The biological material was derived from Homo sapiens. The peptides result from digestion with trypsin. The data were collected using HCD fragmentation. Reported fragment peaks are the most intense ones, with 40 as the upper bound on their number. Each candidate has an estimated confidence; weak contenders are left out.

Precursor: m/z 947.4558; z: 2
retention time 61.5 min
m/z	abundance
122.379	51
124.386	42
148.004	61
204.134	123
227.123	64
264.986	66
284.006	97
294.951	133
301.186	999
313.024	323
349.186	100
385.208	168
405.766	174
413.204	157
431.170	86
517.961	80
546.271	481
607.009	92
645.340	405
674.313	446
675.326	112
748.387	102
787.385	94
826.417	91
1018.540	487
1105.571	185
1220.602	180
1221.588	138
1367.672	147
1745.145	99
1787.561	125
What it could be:
1. [-17.0265]-QSTLNFDSPLYVGGMPGK - near certain, 99%
Chemical formula: C85H128N20O27S; Calculated mass: 1892.8979 Da; Precursor mass error: -0.4 ppm; Intensity explained: 66%; Protein match: Slit homolog 2 protein (SLIT2, O94813); Protein positions: 1270-1287; Precursor neutral mass: 1892.897 Da; Order not fixed by the main ion series: Q1-L4, P9-Y11, G13-M15, G17-K18
Peak assignments: 204.134 y2; 301.186 y3; 385.208 a4; 413.204 b4; 546.271 y6; 645.340 y7; 674.313 b6; 675.326 y13-H2O^2; 1018.540 y10; 1105.571 y11; 1220.602 y12; 1367.672 y13